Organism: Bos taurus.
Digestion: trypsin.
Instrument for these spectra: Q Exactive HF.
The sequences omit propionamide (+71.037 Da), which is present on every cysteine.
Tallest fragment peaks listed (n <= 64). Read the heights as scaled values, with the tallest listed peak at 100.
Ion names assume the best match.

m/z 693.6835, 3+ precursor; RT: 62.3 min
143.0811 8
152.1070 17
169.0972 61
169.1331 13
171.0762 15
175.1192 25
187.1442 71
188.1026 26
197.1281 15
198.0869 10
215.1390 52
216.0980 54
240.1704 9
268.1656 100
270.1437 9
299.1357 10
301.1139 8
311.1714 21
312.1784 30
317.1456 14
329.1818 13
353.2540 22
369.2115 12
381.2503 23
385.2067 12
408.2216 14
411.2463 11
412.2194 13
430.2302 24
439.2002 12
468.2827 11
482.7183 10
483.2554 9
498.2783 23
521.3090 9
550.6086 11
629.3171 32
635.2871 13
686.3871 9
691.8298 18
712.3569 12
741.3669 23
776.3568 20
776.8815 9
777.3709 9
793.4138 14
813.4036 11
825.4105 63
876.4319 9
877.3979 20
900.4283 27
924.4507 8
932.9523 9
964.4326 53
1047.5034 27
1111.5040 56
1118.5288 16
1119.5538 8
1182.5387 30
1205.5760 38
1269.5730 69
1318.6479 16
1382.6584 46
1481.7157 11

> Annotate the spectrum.
268.17: internal PAV | 187.14: a2 | 1269.57: y11 | 825.41: y15++ | 169.10: internal PA | 1111.50: y9 | 216.10: internal TN | 964.43: y8 | 215.14: b2 | 1382.66: y12 | 1205.58: y11-CH4SO | 629.32: y5 | 312.18: y2 | 1182.54: y10 | 1047.50: y9-CH4SO | 188.10: internal TN-CO | 175.12: y1 | 430.23: b4 | 498.28: y4 | 741.37: y13++ | 381.25: internal PAVI | 311.17: b3-H2O | 877.40: y7 | 776.36: y6 | 691.83: y12++ | 1318.65: y12-CH4SO | 197.13: b2-H2O | 317.15: internal TNT | 793.41: y15-CH4SO++ | 329.18: b3 | 412.22: b4-H2O | 635.29: y11++ | 369.21: internal TPAV | 439.20: y7++ | 712.36: y6-CH4SO | 468.28: internal PAVIS | 1481.72: y13 | 813.40: y7-CH4SO | 411.25: y3 | 299.14: internal TNT-H2O | 482.72: y8++ | 198.09: internal TN-H2O | 776.88: y14++ | 270.14: internal TPA | 932.95: y17++ | 924.45: y17-NH3++

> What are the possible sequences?
LTNTPAVISAFSTM(+15.99)MSVHR
Probability: 95%
Also possible: nothing close

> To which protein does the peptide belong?
ATP synthase peripheral stalk subunit OSCP, mitochondrial (ATP5PO, P13621), residues 118 to 136.

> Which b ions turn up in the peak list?
b2, b3 and b4.